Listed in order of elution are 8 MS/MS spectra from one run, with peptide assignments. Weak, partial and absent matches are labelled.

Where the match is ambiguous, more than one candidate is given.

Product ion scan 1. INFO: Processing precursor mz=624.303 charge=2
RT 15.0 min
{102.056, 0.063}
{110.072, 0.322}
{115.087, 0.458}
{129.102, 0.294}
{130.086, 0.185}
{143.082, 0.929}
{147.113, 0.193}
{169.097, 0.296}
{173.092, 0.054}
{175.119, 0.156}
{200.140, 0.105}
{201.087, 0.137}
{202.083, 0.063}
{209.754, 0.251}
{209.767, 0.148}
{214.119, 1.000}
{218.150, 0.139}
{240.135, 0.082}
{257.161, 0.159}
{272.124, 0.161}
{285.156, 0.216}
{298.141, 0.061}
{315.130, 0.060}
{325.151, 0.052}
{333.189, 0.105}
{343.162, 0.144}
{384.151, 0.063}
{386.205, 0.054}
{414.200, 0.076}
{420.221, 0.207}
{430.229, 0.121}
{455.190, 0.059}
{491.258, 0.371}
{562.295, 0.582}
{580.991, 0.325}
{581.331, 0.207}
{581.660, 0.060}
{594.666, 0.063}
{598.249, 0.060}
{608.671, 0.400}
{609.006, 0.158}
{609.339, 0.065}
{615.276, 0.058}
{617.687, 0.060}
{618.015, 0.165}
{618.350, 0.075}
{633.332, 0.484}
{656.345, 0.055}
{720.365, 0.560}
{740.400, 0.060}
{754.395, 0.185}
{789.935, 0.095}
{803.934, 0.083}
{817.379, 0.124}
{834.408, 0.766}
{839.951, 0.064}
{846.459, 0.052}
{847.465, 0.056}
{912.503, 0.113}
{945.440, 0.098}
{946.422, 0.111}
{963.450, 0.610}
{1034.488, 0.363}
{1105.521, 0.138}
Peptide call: AAAAENSAAASSAR (0.99)
Elemental formula: C48H82N18O21
Annotated peaks: 214.119: b3 | 143.082: b2 | 834.408: y9 | 963.450: y10 | 562.295: y6 | 720.365: y8 | 633.332: y7 | 115.087: a2 | 491.258: y5 | 1034.488: y11 | 285.156: b4 | 420.221: y4 | 272.124: internal AAE | 257.161: a4 | 175.119: y1 | 343.162: internal AAAE | 1105.521: y12 | 201.087: internal AE | 817.379: y9-NH3 | 946.422: y10-NH3 | 333.189: y3 | 945.440: y10-H2O | 414.200: b5 | 202.083: internal NS | 102.056: imm. E | 315.130: internal AEN | 598.249: b7-NH3 | 615.276: b7 | 173.092: internal AE-CO | 386.205: a5

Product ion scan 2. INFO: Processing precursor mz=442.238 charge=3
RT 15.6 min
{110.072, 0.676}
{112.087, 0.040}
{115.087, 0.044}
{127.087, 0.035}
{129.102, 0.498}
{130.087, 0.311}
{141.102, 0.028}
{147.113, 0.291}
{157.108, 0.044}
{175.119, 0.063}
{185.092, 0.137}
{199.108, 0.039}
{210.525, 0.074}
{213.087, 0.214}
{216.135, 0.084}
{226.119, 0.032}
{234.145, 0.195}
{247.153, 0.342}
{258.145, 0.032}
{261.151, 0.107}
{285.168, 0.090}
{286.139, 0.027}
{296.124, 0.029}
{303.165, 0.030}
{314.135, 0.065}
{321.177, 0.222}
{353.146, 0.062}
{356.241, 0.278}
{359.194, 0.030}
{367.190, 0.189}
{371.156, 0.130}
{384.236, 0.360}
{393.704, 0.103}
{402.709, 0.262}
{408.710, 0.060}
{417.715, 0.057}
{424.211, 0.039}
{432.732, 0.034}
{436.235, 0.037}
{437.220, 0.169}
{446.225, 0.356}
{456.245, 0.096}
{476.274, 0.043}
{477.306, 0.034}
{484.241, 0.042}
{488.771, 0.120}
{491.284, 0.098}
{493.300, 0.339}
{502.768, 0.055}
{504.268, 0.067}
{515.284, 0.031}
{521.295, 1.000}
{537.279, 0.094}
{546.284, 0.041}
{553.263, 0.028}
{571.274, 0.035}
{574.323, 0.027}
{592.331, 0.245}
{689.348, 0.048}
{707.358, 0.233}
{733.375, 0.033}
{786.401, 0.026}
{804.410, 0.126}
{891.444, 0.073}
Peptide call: RQVHPDTGISSK (0.99)
Elemental formula: C55H93N19O19; Cleavage: one end was not made by the enzyme
Annotated peaks: 521.295: b4 | 110.072: imm. H | 129.102: y1-H2O | 384.236: b3 | 446.225: b8²⁺ | 493.300: a4 | 130.087: y1-NH3 | 147.113: y1 | 356.241: a3 | 402.709: y8²⁺ | 592.331: y6 | 707.358: y7 | 321.177: y3 | 213.087: internal PD | 234.145: y2 | 367.190: b6²⁺ | 437.220: b8-H2O²⁺ | 185.092: internal PD-CO | 371.156: internal PDTG | 804.410: y8 | 261.151: b4²⁺ | 393.704: y8-H2O²⁺ | 491.284: y5 | 537.279: b10-H2O²⁺ | 285.168: b2 | 216.135: y2-H2O | 891.444: b8 | 504.268: b4-NH3 | 314.135: internal PDT | 408.710: b7-H2O²⁺ | 417.715: b7²⁺ | 502.768: b9²⁺ | 689.348: y7-H2O | 484.241: internal PDTGI | 546.284: b10²⁺ | 112.087: imm. R-NH3 | 436.235: parent-H2O³⁺ | 571.274: internal PDTGIS | 733.375: b6 | 258.145: internal GIS | 359.194: internal TGIS | 303.165: y3-H2O | 296.124: internal PDT-H2O | 574.323: y6-H2O | 786.401: y8-H2O

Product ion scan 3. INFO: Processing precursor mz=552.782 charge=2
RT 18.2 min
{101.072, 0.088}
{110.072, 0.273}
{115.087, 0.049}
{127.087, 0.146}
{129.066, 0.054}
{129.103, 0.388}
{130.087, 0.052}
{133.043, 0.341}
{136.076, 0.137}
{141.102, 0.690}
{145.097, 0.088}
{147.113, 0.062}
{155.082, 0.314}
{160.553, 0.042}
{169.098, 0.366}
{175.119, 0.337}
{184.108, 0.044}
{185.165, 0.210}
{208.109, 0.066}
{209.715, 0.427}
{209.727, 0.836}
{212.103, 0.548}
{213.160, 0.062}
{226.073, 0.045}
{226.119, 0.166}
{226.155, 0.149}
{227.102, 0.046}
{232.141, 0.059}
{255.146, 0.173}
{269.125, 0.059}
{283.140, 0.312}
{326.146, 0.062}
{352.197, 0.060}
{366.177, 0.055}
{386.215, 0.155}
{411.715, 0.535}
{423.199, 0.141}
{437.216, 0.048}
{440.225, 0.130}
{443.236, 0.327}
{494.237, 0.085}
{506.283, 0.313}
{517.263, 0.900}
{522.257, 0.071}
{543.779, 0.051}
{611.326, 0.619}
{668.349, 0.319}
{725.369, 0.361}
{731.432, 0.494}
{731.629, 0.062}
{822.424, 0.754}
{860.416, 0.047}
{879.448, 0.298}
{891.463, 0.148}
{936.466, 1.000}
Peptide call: APGGPGGPAGPGGR (0.99)
Elemental formula: C46H73N17O15
Annotated peaks: 936.466: y12 | 517.263: y13²⁺ | 822.424: y10 | 141.102: a2 | 611.326: y7 | 212.103: internal PGG | 411.715: y10²⁺ | 169.098: b2 | 725.369: y9 | 175.119: y1 | 443.236: y5 | 668.349: y8 | 155.082: internal PG | 283.140: b4 | 879.448: y11 | 255.146: a4 | 226.119: b3 | 386.215: y4 | 127.087: internal PG-CO | 423.199: internal PGGPGG | 440.225: y11²⁺ | 101.072: internal AG-CO | 494.237: b7 | 208.109: b3-H2O | 269.125: internal GGPG | 232.141: y2 | 366.177: internal PGGPG | 129.066: internal AG | 543.779: parent-H2O²⁺ | 437.216: b6

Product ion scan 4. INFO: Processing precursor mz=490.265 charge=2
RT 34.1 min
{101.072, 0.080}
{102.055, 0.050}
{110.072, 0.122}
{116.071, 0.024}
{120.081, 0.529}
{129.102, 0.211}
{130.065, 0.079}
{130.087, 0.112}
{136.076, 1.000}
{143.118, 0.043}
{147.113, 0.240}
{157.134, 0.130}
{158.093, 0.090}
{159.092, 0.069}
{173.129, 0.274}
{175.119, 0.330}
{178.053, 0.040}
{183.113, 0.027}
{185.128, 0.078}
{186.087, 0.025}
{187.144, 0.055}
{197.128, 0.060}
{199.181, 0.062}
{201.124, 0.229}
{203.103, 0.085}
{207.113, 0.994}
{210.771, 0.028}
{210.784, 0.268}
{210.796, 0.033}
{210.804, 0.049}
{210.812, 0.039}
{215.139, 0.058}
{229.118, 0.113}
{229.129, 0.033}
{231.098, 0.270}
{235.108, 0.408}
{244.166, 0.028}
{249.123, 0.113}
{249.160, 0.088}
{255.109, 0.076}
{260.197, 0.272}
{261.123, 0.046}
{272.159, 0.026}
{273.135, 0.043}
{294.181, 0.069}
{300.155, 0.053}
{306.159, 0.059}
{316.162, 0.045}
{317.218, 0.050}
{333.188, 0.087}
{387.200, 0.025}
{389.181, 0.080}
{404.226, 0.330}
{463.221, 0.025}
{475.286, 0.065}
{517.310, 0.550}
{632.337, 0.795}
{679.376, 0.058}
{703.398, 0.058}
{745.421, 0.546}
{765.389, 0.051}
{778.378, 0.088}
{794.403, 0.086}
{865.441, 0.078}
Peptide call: IADGFSAGLK as its M+1 isotope (0.80); else something unlisted (0.20)
Annotated peaks: 120.081: imm. F | 260.197: y2 | 147.113: y1 | 129.102: y1-H2O | 157.134: a2 | 130.087: y1-NH3 | 794.403: y8 | 185.128: b2 | 865.441: y9 | 475.286: y5 | 679.376: y7 | 300.155: b3 | 317.218: y3 | 272.159: a3

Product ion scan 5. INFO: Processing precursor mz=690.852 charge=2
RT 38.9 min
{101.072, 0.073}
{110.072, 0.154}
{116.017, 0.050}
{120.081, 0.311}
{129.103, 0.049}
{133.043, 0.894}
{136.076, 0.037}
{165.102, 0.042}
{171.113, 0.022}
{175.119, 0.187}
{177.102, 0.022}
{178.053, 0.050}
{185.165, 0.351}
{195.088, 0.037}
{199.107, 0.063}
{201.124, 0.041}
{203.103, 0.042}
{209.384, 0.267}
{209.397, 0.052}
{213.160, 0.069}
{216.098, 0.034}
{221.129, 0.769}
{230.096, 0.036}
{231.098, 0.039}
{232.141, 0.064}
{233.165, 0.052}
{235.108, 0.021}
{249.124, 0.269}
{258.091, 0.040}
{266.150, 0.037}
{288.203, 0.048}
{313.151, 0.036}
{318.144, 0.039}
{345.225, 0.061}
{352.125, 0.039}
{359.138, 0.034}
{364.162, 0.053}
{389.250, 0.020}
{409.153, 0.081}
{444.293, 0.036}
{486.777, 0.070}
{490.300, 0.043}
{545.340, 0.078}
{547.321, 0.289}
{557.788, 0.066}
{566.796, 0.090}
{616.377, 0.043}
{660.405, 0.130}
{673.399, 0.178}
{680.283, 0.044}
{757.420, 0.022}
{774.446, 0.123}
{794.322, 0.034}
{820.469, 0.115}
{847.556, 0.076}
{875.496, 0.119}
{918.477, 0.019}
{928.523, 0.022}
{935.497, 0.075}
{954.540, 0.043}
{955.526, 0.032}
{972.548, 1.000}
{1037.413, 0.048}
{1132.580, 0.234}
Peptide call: TFC[Carbamidomethyl]PTNLGTTIR (0.99)
Elemental formula: C59H97N17O19S; Cleavage: one end was not made by the enzyme
Annotated peaks: 972.548: y9 | 133.043: imm. C(cam) | 221.129: a2 | 120.081: imm. F | 547.321: y5 | 249.124: b2 | 1132.580: y10 | 175.119: y1 | 660.405: y6 | 774.446: y7 | 875.496: y8 | 566.796: y10²⁺ | 409.153: b3 | 486.777: y9²⁺ | 557.788: y10-H2O²⁺ | 199.107: internal PT | 288.203: y2 | 490.300: y4 | 954.540: y9-H2O | 203.103: internal TT | 258.091: internal C[Carbamidomethyl]P | 230.096: internal C[Carbamidomethyl]P-CO | 313.151: internal PTN | 359.138: internal C[Carbamidomethyl]PT | 216.098: internal TN | 955.526: y9-NH3 | 757.420: y7-NH3 | 171.113: internal LG | 389.250: y3

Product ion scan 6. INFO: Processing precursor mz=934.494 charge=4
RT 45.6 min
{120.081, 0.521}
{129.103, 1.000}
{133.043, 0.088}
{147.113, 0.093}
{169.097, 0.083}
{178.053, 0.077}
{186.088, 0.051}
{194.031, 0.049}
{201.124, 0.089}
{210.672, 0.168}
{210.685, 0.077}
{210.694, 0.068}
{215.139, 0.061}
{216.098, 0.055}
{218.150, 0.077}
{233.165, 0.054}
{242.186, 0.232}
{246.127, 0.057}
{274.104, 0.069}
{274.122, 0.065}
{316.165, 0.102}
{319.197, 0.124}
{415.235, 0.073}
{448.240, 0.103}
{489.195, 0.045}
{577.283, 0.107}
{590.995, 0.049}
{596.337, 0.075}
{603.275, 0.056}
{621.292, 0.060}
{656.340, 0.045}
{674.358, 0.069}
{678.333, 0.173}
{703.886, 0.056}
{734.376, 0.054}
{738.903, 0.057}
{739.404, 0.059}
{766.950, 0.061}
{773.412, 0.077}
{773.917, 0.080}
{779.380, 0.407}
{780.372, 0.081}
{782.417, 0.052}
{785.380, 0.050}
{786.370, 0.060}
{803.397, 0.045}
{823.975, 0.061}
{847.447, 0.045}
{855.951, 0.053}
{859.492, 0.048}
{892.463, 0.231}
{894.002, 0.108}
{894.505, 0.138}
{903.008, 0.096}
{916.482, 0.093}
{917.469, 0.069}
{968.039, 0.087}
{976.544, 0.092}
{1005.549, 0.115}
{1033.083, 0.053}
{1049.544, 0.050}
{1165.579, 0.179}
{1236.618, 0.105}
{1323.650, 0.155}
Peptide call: LKPAFVKPHGTITAANASFLTDGASAC[Carbamidomethyl]LLTTEETAK as its M+3 isotope (0.99)
Elemental formula: C165H267N43O53S
Annotated peaks: 129.103: y1-H2O | 120.081: imm. F | 779.380: y7 | 242.186: b2 | 892.463: y8 | 1165.579: y10 | 678.333: y6 | 1323.650: y12 | 894.505: b18-H2O²⁺ isotope | 319.197: y3 | 1005.549: y9 | 894.002: b18-H2O²⁺ | 577.283: y5 | 1236.618: y11 | 448.240: y4 | 316.165: internal PAF | 903.008: b18²⁺ | 147.113: y1 | 976.544: b19²⁺ | 201.124: y2-NH3 | 133.043: imm. C(cam) | 169.097: internal PA | 218.150: y2 | 415.235: internal PAFV | 274.104: internal TDG | 274.122: internal C[Carbamidomethyl]L | 215.139: internal TI | 766.950: b15²⁺ | 823.975: b16²⁺ | 246.127: internal C[Carbamidomethyl]L-CO | 216.098: internal GAS | 1033.083: b20²⁺ | 186.088: internal AN | 859.492: b17²⁺

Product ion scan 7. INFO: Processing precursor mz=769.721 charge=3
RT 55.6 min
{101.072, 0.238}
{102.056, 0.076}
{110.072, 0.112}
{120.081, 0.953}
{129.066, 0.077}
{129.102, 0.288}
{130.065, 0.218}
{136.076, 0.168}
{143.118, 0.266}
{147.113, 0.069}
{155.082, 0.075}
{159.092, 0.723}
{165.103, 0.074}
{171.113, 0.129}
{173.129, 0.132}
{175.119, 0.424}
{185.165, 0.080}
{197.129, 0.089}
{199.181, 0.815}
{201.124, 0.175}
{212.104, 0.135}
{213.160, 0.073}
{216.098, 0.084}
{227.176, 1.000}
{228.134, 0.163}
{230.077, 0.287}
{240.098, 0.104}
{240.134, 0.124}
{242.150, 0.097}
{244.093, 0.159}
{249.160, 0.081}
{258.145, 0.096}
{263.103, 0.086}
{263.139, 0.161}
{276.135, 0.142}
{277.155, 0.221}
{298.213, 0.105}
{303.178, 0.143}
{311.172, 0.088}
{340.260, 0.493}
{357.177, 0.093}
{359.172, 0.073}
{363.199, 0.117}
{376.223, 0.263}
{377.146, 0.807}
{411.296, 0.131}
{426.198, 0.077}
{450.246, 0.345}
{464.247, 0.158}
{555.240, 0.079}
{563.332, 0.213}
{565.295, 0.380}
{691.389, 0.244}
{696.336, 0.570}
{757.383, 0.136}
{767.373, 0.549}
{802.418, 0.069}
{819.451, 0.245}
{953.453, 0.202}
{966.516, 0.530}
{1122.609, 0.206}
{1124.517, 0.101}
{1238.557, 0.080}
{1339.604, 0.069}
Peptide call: GLSAN[Deamidated]EINEQQGVFQQLFQR (0.30); else GLSANEIN[Deamidated]EQQGVFQQLFQR (0.30); else GLSANEINEQQGVFQQLFQR as its M+1 isotope (0.10); else GLSANEINEQQ[Deamidated]GVFQQLFQR (0.10); else something unlisted (0.20)
Either deamidation, or the instrument picked a heavier isotope.
Annotated peaks (first sequence): 120.081: imm. F | 966.516: y7 | 175.119: y1 | 450.246: y3 | 143.118: a2 | 819.451: y6 | 691.389: y5 | 101.072: imm. Q | 563.332: y4 | 1122.609: y9 | 303.178: y2 | 171.113: b2 | 240.134: b3-H2O | 258.145: b3 | 357.177: internal EIN | 311.172: b4-H2O | 555.240: b6-H2O | 426.198: b5-H2O | 102.056: imm. E | 802.418: y6-NH3

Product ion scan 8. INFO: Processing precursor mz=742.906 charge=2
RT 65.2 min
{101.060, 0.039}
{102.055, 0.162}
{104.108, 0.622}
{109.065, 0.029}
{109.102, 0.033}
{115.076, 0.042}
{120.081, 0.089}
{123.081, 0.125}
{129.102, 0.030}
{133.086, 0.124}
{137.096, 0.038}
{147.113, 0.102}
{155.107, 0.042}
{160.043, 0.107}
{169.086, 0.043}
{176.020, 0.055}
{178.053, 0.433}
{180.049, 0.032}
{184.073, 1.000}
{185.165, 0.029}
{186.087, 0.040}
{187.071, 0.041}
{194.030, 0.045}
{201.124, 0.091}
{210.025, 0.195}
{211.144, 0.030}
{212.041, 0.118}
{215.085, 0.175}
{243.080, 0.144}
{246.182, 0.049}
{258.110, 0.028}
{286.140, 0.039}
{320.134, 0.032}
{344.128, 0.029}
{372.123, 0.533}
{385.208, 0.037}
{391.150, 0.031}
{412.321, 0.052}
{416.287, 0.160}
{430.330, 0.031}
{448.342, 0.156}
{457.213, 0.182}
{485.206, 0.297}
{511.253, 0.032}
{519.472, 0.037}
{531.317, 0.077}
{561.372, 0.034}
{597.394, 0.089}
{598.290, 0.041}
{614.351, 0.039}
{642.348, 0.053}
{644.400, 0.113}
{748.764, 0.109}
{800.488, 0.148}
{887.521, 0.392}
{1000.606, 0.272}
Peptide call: C[Pyro-carbamidomethyl]VEIISGVIDGLVK (0.75); else something unlisted (0.25)
Annotated peaks: 372.123: b3 | 887.521: y9 | 485.206: b4 | 1000.606: y10 | 457.213: a4 | 215.085: a2 | 102.055: imm. E | 416.287: y4 | 800.488: y8 | 243.080: b2 | 644.400: y6 | 147.113: y1 | 531.317: y5 | 246.182: y2 | 598.290: b5 | 286.140: internal IDG | 385.208: internal GVID | 129.102: y1-H2O | 344.128: a3

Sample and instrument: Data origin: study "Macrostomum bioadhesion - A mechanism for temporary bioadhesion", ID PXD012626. The sample was prepared from Macrostomum lignano. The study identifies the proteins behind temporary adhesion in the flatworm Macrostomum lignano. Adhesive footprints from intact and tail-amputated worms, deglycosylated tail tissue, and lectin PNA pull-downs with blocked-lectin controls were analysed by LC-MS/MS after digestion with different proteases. Experimental condition: strain: DV1; material: tail tissue; extract: deglycosylated. The proteins underwent trypsin digestion. Acquisition details: instrument Q Exactive, fragmentation HCD.